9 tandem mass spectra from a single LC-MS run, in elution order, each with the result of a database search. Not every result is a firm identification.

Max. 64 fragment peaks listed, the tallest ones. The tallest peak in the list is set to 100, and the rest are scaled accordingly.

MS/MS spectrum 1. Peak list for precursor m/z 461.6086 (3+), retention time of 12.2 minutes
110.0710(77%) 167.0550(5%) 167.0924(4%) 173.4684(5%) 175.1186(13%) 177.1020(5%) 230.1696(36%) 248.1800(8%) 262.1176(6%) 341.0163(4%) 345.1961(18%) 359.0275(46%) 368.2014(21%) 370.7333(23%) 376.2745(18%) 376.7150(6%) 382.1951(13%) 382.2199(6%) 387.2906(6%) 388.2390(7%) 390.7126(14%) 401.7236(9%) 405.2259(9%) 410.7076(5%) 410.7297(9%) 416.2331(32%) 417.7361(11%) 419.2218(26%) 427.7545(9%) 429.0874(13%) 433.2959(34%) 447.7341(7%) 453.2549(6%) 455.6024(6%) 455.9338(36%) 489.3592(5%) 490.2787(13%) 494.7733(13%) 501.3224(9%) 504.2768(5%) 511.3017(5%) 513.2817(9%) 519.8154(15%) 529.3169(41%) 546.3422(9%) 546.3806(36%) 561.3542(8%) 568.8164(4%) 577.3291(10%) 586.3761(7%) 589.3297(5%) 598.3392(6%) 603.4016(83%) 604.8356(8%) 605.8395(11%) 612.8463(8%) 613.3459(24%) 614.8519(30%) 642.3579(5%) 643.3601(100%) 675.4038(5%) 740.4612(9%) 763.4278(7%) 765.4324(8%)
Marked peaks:
  110.0710 Imm-H
  230.1696 whole tag
  345.1961 b1
  370.7333 y4++
  376.2745 y1
  388.2390 a2
  410.7076 b5-NH3++
  416.2331 b2
  419.2218 b5++
  427.7545 y5++
  447.7341 b6++
  455.6024 p-H2O+++
  455.9338 p-NH3+++
  489.3592 y2
  501.3224 a3
  504.2768 b7++
  511.3017 b3-H2O
  519.8154 y7++
  529.3169 b3
  546.3806 y3
  643.3601 b4
  740.4612 y4
Candidate peptides:
1. (+229.16)-DALNH(+57.02)GLK(+229.16) - possible, 50%
Observed mass: 1381.804 Da

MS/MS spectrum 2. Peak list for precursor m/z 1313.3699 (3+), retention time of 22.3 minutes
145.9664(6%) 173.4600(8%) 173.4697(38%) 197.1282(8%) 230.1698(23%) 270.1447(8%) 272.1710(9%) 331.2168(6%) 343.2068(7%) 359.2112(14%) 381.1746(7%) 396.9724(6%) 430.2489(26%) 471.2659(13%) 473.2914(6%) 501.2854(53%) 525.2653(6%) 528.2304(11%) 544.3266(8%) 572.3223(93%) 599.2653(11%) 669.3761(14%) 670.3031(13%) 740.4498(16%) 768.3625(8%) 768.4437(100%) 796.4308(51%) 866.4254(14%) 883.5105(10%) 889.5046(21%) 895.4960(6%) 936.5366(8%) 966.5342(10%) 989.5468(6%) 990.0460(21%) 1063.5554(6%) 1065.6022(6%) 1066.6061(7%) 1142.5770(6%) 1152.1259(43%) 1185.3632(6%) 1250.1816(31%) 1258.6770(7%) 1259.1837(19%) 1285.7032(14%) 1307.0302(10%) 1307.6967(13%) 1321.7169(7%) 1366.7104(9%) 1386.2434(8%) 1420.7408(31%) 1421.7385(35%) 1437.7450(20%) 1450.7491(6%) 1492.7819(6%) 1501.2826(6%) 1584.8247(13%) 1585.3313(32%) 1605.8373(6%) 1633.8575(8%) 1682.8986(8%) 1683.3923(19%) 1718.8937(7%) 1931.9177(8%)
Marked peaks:
  197.1282 internal PV
  230.1698 whole tag
  270.1447 internal PAT
  272.1710 y2
  331.2168 a1
  343.2068 y3
  359.2112 b1
  430.2489 b2
  471.2659 y4
  473.2914 a3
  501.2854 b3
  525.2653 internal PVEQA
  528.2304 internal PATEE
  544.3266 a4
  572.3223 b4
  599.2653 internal PATEEA
  669.3761 b5
  740.4498 a6
  768.4437 b6
  796.4308 y7
  883.5105 internal PVEAEK(+229.16)
  889.5046 y14++
  895.4960 y8
  936.5366 b8
  966.5342 y9
  989.5468 y16++
  990.0460 y16++ isotope
  1065.6022 y10
  1066.6061 y10 isotope
  1152.1259 y19++
  1250.1816 y21++
  1258.6770 b21++
  1259.1837 b21++ isotope
  1285.7032 y22++
  1307.0302 p-NH3+++
  1366.7104 b12
  1420.7408 y13
  1421.7385 y13 isotope
  1437.7450 b13
  1584.8247 y28++
  1585.3313 y28++ isotope
  1633.8575 b15
  1682.8986 y30++
  1683.3923 y30++ isotope
Candidate peptides:
1. (+229.16)-EAAAPVPATEEAAPVPVEAEK(+229.16)PEEVAVPVEQAPR via the M+2 peak - confident, 99%
Chemical formula: C169[13C]8H285N41[15N]2O57
Calculated mass: 3935.0934 Da
Backbone bonds with an ion: 20 of 33
Observed mass: 3937.088 Da (M+2 peak)
Residues the ladder does not order: P7-A8, T9-A12, P14-V15, P16-E18, A19-E20, P22-E24, P28-E30, P33-R34

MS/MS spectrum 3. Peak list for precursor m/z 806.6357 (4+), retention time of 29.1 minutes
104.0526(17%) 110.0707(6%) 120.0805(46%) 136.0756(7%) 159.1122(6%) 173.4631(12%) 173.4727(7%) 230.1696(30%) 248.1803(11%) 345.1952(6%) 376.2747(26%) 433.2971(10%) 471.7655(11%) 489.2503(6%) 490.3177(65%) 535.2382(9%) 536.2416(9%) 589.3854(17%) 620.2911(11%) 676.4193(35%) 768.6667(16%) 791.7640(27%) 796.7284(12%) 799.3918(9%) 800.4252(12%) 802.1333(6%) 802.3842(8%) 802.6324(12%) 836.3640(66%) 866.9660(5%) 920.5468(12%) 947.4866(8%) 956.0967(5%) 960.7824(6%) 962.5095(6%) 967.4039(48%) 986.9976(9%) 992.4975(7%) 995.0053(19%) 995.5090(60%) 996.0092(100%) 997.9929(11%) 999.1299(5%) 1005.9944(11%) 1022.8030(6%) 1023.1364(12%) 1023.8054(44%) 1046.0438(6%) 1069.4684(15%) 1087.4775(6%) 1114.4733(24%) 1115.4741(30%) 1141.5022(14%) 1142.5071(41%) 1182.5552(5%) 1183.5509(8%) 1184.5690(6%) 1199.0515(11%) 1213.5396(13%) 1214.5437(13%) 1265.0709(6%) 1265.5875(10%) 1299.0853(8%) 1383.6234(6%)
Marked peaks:
  104.0526 Imm-M
  120.0805 Imm-F
  230.1696 whole tag
  345.1952 b1
  376.2747 y1
  489.2503 b3
  490.3177 y2
  589.3854 y3
  620.2911 b4
  676.4193 y4
  796.7284 y19+++
  802.1333 p-H2O++++
  802.3842 p-NH3++++
  802.6324 p-NH3++++ isotope
  836.3640 b6
  920.5468 y6
  967.4039 b7
  1005.9944 y16++
  1114.4733 b8
  1115.4741 b8 isotope
  1213.5396 b9
  1214.5437 b9 isotope
Candidate peptides:
1. (+229.16)-DSGMTDMFVPC(+57.02)GGRPESIDLMSVNK(+229.16) plus a sodium ion in place of a proton (+21.982 Da), site not determined - probable, 90%
Observed mass: 3222.514 Da

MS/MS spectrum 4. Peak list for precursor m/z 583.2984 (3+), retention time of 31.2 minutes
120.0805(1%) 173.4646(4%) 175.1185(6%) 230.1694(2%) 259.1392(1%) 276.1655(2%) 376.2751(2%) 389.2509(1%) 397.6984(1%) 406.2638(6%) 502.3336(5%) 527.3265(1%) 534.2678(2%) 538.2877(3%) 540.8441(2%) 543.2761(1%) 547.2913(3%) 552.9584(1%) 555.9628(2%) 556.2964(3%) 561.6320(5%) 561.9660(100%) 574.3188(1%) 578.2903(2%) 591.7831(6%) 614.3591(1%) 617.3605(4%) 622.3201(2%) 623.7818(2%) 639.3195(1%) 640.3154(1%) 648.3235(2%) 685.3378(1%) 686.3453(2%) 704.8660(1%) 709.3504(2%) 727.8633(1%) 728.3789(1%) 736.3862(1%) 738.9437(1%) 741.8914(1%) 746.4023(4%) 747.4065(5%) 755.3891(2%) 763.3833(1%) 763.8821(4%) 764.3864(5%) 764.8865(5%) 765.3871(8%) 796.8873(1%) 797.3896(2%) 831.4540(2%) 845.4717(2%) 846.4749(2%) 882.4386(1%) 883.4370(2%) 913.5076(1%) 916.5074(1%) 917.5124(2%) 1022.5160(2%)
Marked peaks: no assignments
Candidate peptides: unidentified
Observed mass: 1746.873 Da

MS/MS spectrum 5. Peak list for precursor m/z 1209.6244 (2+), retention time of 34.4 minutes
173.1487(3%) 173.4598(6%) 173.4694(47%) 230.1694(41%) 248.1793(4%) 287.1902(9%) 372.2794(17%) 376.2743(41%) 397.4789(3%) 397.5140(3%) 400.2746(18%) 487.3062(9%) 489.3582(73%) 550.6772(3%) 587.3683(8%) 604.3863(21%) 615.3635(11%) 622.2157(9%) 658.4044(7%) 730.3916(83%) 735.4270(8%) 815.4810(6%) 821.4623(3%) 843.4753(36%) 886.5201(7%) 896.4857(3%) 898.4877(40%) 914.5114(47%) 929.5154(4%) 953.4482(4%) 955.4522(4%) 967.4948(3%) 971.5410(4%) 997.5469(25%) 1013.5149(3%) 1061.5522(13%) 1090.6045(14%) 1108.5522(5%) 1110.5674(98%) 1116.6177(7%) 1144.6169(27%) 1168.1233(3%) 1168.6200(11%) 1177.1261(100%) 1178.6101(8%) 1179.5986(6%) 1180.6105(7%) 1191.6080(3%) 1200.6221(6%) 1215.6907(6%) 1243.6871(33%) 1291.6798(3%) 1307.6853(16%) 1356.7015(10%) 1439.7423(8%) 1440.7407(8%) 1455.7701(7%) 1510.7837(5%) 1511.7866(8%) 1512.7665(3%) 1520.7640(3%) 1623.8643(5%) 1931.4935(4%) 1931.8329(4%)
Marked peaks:
  230.1694 whole tag
  287.1902 b1
  372.2794 a2
  376.2743 y1
  400.2746 b2
  487.3062 b3
  489.3582 y2
  587.3683 a4
  604.3863 y3
  615.3635 b4
  622.2157 internal PDYMD
  730.3916 b5
  735.4270 y4
  815.4810 a6
  843.4753 b6
  886.5201 a7
  898.4877 y5
  914.5114 b7
  997.5469 b8-CH4SO
  1013.5149 y6
  1061.5522 b8
  1110.5674 y7
  1144.6169 b9-CH4SO
  1177.1261 p-CH4SO++
  1200.6221 p-NH3++
  1243.6871 b10-CH4SO
  1307.6853 b10
  1356.7015 y9
  1439.7423 y10-CH4SO
  1440.7407 y10-CH4SO isotope
  1455.7701 b12-CH4SO
  1510.7837 y11-CH4SO
  1511.7866 y11-CH4SO isotope
  1623.8643 y12-CH4SO
Candidate peptides:
1. (+229.16)-GISQDLAM(+15.99)FVPDYMDIK(+229.16) via the M+1 peak - confident, 99%
Chemical formula: C103[13C]8H175N21[15N]2O32S2
Calculated mass: 2416.2424 Da
Backbone bonds with an ion: 15 of 16
Observed mass: 2417.234 Da (M+1 peak)
Residues the ladder does not order: F9-V10

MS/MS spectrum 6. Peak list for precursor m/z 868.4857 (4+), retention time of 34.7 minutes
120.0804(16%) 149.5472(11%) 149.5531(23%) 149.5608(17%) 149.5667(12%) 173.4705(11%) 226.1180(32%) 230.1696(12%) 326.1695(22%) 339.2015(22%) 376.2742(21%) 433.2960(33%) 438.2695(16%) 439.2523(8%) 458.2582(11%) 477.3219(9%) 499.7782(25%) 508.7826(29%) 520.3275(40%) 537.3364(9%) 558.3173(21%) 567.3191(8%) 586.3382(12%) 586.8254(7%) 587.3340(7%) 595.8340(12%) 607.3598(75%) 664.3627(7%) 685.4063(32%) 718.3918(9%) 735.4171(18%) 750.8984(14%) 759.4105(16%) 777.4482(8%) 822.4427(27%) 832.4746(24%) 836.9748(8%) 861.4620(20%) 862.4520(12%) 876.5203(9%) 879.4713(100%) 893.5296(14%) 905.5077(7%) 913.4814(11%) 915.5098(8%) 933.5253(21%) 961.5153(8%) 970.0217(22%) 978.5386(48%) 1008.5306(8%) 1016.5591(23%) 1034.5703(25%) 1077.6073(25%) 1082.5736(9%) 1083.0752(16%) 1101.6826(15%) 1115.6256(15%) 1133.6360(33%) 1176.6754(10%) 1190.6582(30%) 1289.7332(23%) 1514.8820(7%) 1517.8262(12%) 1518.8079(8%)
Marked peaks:
  120.0804 Imm-F
  226.1180 internal PQ
  230.1696 whole tag
  326.1695 internal PID
  339.2015 internal LPQ
  376.2742 y1
  433.2960 y2
  438.2695 internal PQIV
  439.2523 internal PIDL
  520.3275 y3
  537.3364 internal PQIVV
  586.3382 b3
  607.3598 y4
  664.3627 internal PIDLPQ
  685.4063 b4
  718.3918 y5-NH3
  735.4171 y5
  822.4427 y6
  832.4746 b5
  861.4620 y7-H2O
  862.4520 y7-NH3
  879.4713 y7
  915.5098 b6-H2O
  933.5253 b6
  961.5153 y8-NH3
  978.5386 y8
  1016.5591 b7-H2O
  1034.5703 b7
  1077.6073 y9
  1115.6256 b8-H2O
  1133.6360 b8
  1176.6754 y10
  1190.6582 b9
  1289.7332 b10
  1514.8820 y13
Candidate peptides:
1. (+229.16)-LQDVFTTVGVNNPIDLPQIVVVGSQSSGK(+229.16) via the M+1 peak - probable, 95%
Chemical formula: C149[13C]8H259N37[15N]2O48
Calculated mass: 3468.9234 Da
Backbone bonds with an ion: 19 of 28
Observed mass: 3469.914 Da (M+1 peak)
Residues the ladder does not order: L1-D3, N11-L16, P17-I19

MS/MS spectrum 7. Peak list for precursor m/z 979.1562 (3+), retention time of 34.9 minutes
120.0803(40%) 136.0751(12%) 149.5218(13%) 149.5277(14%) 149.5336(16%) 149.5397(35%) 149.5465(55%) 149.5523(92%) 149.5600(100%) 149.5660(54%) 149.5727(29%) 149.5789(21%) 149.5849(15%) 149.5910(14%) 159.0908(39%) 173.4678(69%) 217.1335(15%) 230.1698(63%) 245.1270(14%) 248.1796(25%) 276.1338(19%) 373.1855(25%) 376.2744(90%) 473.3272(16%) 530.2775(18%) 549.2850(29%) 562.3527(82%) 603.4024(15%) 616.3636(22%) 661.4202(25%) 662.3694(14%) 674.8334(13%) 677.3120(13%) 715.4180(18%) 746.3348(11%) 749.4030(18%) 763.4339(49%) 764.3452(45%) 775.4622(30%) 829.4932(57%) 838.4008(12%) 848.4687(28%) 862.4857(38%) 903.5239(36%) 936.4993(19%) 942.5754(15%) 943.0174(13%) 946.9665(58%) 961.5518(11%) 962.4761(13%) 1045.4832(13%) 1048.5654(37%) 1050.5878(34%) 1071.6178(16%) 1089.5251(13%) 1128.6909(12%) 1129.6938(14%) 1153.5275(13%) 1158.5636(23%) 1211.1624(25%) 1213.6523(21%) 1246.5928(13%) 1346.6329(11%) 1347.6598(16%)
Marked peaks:
  120.0803 Imm-F
  136.0751 Imm-Y
  159.0908 Imm-W
  230.1698 whole tag
  376.2744 y1
  530.2775 b3
  562.3527 y2
  661.4202 y3
  677.3120 b4
  746.3348 b5-H2O
  764.3452 b5
  775.4622 y4
  903.5239 y5
  1045.4832 b8
  1050.5878 y6
  1158.5636 b9
  1213.6523 y7
  1346.6329 b11
Candidate peptides:
1. (+229.16)-GQN(+0.98)M(+15.99)SPPSLSTFQTYFQNVWK(+229.16) - likely, 80%
2. (+229.16)-GQ(+0.98)NM(+15.99)SPPSLSTFQTYFQNVWK(+229.16) - unlikely, 20%
Observed mass: 2934.447 Da

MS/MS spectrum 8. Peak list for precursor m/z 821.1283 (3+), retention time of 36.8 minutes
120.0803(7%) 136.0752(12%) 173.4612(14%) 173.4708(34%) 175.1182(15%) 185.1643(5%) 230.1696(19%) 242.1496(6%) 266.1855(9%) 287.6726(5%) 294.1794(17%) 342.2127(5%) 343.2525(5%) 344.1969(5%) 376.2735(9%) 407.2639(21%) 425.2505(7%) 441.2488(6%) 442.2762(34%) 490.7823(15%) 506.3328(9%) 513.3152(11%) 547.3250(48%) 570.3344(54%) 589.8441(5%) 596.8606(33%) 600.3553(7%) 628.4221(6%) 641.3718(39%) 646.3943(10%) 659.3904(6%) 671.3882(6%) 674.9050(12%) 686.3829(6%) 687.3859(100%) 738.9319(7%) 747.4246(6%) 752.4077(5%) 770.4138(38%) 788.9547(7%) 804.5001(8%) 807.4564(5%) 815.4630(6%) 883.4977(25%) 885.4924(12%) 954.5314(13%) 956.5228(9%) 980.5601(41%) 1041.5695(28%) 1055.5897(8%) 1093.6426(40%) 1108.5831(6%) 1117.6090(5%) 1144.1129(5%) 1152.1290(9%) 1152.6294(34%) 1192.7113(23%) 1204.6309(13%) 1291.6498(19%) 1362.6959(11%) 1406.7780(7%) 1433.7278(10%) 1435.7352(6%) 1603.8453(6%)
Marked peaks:
  136.0752 Imm-Y
  175.1182 y1
  230.1696 whole tag
  589.8441 y7++
  600.3553 b4
  671.3882 b5
  788.9547 y11++
  815.4630 p-NH3+++
  885.4924 b7
  956.5228 b8
  1055.5897 b9
  1406.7780 y9
Candidate peptides:
1. (+229.16)-GIQ(+0.98)AAVDAVVEYLQQNK(+229.16)R - possible, 45%
Observed mass: 2460.363 Da

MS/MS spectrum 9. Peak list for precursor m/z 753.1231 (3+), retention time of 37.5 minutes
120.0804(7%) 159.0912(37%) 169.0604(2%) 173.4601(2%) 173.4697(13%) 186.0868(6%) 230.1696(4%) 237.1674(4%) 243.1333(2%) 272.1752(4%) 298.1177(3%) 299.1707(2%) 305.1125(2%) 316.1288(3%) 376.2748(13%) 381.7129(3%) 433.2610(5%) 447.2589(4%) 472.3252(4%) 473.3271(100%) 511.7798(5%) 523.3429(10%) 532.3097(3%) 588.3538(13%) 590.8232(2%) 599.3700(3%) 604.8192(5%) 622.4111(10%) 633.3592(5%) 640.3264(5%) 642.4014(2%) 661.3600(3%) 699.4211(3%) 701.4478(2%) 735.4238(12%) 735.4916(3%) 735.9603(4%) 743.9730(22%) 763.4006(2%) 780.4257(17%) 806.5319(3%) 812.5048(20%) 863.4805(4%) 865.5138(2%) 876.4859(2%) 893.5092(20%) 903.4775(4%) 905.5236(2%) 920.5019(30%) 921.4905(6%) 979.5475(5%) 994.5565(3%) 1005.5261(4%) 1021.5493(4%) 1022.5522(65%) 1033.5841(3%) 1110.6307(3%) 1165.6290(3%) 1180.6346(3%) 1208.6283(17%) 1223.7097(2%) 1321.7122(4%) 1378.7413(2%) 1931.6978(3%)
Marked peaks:
  120.0804 Imm-F
  230.1696 whole tag
  376.2748 y1
  523.3429 y2
  622.4111 y3
  642.4014 b4
  699.4211 b5
  735.4916 y4
  806.5319 y5
  812.5048 b6
  1110.6307 b10
  1223.7097 b11
Candidate peptides:
1. (+229.16)-LLAN(+0.98)GLPGSGLLDAIVFK(+229.16) - probable, 85%
Chemical formula: C100[13C]8H179N21[15N]2O28
Calculated mass: 2256.3499 Da
Backbone bonds with an ion: 10 of 17
Observed mass: 2256.347 Da
Residues the ladder does not order: L1-N4, P7-G10, L12-D13

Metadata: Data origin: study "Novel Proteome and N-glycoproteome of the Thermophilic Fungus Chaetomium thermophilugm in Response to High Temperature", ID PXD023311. Species: Thermochaetoides thermophila. Recorded for this sample: strain: CGMCC 3.17990; material: mycelium; medium: CCM medium; time: 3 days growth; temperature: 30, 50 and 55 °C mixed in one TMT set; fraction: 4. Proteolytic enzyme: trypsin. Measured on Q Exactive Plus (HCD).